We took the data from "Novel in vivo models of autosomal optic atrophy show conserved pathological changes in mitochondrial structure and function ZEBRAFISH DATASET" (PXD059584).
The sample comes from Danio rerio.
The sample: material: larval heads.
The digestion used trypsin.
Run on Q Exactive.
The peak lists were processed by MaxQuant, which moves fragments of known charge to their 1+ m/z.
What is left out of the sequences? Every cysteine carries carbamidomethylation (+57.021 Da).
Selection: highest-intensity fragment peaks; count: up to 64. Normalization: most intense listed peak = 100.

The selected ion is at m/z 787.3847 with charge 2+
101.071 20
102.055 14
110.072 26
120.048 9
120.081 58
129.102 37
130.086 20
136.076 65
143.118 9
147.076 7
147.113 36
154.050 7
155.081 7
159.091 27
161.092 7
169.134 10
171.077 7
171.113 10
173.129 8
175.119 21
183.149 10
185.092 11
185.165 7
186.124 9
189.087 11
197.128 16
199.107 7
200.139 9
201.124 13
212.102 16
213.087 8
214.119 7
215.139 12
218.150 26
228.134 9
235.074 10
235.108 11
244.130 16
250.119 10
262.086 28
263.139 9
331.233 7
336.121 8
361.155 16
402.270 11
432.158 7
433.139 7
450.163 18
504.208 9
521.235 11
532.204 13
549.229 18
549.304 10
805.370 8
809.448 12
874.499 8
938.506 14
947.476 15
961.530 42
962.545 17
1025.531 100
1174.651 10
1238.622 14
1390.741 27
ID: TSM(ox)NVSEIFM(ox)AIAK
Certainty: 99%
Not ruled out: none
Elemental formula: C67H112N16O23S2
Calculated monoisotopic mass: 1572.7528 Da
Error: +1.3 ppm
Intensity explained: 52%
Bonds covered: 11 of 13
Protein: RAB5A, member RAS oncogene family, b isoform X1 (rab5ab, A0AC58HFS5)
Taxon: Danio rerio
Neutral mass: 1572.755 Da
Peak labels: imm(E) = 102.055; imm(F) = 120.081; y1-H2O = 129.102; y1-NH3 = 130.086; y1 = 147.113; a2 = 161.092; b2-H2O = 171.077; b2 = 189.087; y2-H2O = 200.139; y2-NH3 = 201.124; y2 = 218.150; y3 = 331.233; b3 = 336.121; internal M(ox)NV = 361.155; y4 = 402.270; b4-H2O = 432.158; b4-NH3 = 433.139; b4 = 450.163; a5 = 521.235; b5-NH3 = 532.204; b5 = 549.229; y5 = 549.304; y7 = 809.448; y8-CH4SO = 874.499; y8 = 938.506; y9-CH4SO = 961.530; y9 = 1025.531; y11-CH4SO = 1174.651